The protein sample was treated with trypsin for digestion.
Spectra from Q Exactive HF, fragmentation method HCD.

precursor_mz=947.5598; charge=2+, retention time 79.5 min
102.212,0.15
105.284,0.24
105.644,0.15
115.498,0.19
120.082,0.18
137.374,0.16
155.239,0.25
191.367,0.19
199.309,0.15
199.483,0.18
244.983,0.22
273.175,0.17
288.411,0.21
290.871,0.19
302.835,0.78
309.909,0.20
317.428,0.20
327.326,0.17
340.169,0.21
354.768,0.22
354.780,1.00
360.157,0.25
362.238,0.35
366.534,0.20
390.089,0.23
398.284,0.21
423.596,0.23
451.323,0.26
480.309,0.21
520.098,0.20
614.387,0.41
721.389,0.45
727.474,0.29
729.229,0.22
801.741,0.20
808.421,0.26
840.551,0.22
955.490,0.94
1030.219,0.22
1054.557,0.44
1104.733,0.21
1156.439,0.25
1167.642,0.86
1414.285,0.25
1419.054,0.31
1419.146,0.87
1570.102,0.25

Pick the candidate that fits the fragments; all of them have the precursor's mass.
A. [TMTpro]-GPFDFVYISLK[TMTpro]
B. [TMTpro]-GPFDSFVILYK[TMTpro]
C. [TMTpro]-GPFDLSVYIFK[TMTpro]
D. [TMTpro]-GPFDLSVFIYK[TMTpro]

B

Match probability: 0.99
Assignments: 120.082 (imm F); 360.157 (int PFD); 362.238 (b1+); 451.323 (y1+); 614.387 (y2+); 721.389 (b4+); 727.474 (y3+); 808.421 (b5+); 840.551 (y4+); 955.490 (b6+); 1054.557 (b7+); 1167.642 (b8+)